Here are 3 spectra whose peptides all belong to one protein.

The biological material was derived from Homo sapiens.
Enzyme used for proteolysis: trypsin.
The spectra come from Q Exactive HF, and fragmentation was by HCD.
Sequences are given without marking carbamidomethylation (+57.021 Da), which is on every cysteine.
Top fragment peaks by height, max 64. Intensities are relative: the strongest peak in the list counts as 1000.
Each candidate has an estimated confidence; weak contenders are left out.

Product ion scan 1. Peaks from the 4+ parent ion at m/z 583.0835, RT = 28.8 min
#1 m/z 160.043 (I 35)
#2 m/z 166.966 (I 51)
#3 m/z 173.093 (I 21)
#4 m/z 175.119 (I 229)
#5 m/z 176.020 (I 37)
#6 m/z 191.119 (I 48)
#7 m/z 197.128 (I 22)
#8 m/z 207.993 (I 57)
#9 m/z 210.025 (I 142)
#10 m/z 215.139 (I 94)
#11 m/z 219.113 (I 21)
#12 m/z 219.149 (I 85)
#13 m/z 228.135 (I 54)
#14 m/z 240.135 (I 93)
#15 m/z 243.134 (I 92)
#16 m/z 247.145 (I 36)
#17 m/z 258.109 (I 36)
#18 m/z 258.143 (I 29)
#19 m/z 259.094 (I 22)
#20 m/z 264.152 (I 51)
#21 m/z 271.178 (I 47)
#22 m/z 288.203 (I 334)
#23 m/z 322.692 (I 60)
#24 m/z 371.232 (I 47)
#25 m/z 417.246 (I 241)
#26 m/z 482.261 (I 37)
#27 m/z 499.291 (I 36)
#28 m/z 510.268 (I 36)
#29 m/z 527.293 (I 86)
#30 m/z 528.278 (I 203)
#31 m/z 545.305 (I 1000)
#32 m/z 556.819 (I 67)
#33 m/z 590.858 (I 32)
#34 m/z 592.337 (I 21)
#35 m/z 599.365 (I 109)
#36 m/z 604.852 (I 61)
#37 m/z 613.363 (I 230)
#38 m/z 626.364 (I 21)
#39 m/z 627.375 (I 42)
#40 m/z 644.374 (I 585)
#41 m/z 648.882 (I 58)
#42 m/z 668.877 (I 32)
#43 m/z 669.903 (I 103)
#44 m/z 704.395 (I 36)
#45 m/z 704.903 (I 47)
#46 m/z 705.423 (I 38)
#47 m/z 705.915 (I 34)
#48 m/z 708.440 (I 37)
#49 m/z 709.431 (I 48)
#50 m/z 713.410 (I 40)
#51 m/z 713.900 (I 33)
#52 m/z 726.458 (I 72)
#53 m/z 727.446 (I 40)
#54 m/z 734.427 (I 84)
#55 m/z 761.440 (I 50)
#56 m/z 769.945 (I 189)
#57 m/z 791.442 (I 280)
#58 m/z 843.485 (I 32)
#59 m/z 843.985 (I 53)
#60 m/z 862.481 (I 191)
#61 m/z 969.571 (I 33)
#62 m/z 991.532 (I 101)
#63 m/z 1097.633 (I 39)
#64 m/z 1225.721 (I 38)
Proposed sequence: KELQKVKEEIIEAFVQELR
Conf.: confident
Annotation: {"175.119": "y1", "191.119": "int AF-CO", "215.139": "int EL-CO", "219.113": "int AF", "219.149": "int FV-CO", "228.135": "int VQ", "240.135": "b2-H2O", "243.134": "int EL", "247.145": "int FV", "258.109": "int QE", "258.143": "b2", "259.094": "int EE", "264.152": "y4-H2O++", "271.178": "y2-NH3", "288.203": "y2", "322.692": "y5++", "371.232": "b3", "417.246": "y3", "482.261": "b4-NH3", "499.291": "b4", "527.293": "y4-H2O", "528.278": "y4-NH3", "545.305": "y4", "556.819": "b9++", "604.852": "b10-NH3++", "613.363": "b10++", "626.364": "y5-H2O", "627.375": "b5", "644.374": "y5", "669.903": "b11++", "708.440": "b6-H2O", "709.431": "b6-NH3", "726.458": "b6", "734.427": "b12++", "761.440": "b13-NH3++", "769.945": "b13++", "791.442": "y6", "843.485": "b14++", "843.985": "b14++ M+1", "862.481": "y7", "991.532": "y8", "1225.721": "b10"}

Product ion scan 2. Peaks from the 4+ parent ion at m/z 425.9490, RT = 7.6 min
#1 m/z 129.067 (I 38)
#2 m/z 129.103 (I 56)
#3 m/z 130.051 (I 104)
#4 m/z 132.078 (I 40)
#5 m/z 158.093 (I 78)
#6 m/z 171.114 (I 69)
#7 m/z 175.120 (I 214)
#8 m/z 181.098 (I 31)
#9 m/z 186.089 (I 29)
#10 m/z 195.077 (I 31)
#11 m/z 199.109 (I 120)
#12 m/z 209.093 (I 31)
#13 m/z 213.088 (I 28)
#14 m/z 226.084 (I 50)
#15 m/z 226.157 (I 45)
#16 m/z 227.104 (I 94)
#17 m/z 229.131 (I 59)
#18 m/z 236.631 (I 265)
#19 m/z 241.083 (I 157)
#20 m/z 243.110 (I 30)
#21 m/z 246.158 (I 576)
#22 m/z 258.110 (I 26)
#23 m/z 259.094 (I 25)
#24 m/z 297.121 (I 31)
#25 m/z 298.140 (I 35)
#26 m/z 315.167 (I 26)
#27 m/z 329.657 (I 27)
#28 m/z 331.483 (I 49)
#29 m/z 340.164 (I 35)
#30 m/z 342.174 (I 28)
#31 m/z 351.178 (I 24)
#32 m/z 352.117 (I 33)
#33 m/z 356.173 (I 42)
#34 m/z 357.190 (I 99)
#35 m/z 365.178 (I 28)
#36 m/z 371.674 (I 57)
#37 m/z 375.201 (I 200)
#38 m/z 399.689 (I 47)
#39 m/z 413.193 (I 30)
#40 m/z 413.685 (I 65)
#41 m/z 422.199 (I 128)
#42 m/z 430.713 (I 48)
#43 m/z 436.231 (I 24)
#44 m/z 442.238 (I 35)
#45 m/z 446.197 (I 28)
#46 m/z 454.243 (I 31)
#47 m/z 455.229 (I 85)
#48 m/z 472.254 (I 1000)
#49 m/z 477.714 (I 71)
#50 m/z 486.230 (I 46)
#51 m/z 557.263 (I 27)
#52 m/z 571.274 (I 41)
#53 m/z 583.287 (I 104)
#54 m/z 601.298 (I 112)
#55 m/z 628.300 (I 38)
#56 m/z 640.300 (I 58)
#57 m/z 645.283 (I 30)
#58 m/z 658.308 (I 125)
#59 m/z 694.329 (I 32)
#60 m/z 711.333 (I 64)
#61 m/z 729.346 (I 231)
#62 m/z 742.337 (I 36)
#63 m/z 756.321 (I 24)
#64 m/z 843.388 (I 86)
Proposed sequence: TPKDESANQEEPEAR
Conf.: confident
Annotation: {"158.093": "y1-NH3", "171.114": "a2", "175.120": "y1", "181.098": "b2-H2O", "186.089": "int AN", "199.109": "b2", "209.093": "int EP-H2O", "226.157": "int PK", "227.104": "int EP", "229.131": "y2-NH3", "236.631": "y4++", "241.083": "int EE-H2O", "243.110": "int NQ", "246.158": "y2", "258.110": "int QE", "259.094": "int EE", "298.140": "int PEA", "329.657": "b6++", "356.173": "b7-H2O++", "357.190": "y3-H2O", "365.178": "b7++", "375.201": "y3", "413.193": "b8-H2O++", "413.685": "b8-NH3++", "422.199": "b8++", "454.243": "y4-H2O", "455.229": "y4-NH3", "472.254": "y4", "477.714": "b9-NH3++", "486.230": "b9++", "557.263": "int PKDES", "571.274": "b5", "583.287": "y5-H2O", "601.298": "y5", "628.300": "int PKDESA", "640.300": "b6-H2O", "658.308": "b6", "711.333": "b7-H2O", "729.346": "b7", "843.388": "b8"}

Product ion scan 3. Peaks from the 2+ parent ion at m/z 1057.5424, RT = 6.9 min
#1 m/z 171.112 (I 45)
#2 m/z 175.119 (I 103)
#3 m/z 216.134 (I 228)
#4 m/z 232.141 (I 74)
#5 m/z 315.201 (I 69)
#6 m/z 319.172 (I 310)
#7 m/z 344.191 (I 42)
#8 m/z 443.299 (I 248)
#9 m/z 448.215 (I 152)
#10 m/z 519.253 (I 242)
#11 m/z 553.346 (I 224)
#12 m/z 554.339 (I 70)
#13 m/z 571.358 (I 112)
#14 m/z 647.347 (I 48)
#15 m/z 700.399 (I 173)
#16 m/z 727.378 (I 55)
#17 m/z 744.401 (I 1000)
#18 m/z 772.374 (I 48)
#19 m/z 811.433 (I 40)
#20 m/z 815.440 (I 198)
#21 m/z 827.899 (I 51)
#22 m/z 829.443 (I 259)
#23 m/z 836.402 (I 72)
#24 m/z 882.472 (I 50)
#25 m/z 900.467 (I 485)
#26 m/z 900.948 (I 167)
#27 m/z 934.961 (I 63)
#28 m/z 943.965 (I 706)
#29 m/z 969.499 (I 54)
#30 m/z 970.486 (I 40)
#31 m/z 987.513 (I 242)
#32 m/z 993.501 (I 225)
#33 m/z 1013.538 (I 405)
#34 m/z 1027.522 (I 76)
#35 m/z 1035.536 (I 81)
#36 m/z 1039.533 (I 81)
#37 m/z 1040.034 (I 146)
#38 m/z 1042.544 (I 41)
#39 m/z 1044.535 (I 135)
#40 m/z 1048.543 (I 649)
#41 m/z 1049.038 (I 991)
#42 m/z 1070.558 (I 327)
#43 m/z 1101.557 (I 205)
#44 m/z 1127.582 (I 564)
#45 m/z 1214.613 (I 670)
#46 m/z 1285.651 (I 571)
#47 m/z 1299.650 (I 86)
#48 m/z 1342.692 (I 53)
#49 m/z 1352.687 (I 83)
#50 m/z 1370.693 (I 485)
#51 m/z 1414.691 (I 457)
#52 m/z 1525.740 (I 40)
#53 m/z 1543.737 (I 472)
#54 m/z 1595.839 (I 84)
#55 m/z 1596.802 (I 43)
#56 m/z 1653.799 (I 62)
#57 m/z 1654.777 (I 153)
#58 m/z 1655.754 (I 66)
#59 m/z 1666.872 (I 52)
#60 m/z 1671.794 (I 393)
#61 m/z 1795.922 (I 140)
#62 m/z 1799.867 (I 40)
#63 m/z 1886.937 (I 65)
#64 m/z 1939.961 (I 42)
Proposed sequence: KVSKQEEASGGPTAPKAESGR
Conf.: confident
Annotation: {"175.119": "y1", "216.134": "int SK", "232.141": "y2", "315.201": "b3", "319.172": "y3", "344.191": "int SKQ", "443.299": "b4", "448.215": "y4", "519.253": "y5", "553.346": "b5-H2O", "571.358": "b5", "647.347": "y6", "700.399": "b6", "727.378": "y7-NH3", "744.401": "y7", "772.374": "y16++", "811.433": "b7-H2O", "815.440": "y8", "829.443": "b7", "836.402": "y17++", "882.472": "b8-H2O", "934.961": "y19-H2O++", "943.965": "y19++", "969.499": "b9-H2O", "970.486": "b20++", "987.513": "b9", "993.501": "y20++", "1013.538": "y10", "1044.535": "b10", "1048.543": "precursor-H2O++", "1049.038": "precursor-NH3++", "1070.558": "y11", "1101.557": "b11", "1127.582": "y12", "1214.613": "y13", "1285.651": "y14", "1299.650": "b13", "1342.692": "a14", "1352.687": "b14-H2O", "1370.693": "b14", "1414.691": "y15", "1525.740": "y16-H2O", "1543.737": "y16", "1595.839": "b16", "1653.799": "y17-H2O", "1654.777": "y17-NH3", "1666.872": "b17", "1671.794": "y17", "1795.922": "b18", "1886.937": "y19", "1939.961": "b20"}

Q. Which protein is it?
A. Vasodilator-stimulated phosphoprotein (VASP, P50552).

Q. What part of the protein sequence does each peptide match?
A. KVSKQEEASGGPTAPKAESGR (237-257), TPKDESANQEEPEAR (284-298), KELQKVKEEIIEAFVQELR (357-375).

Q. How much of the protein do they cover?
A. In residues: 55 of 380, or 14%.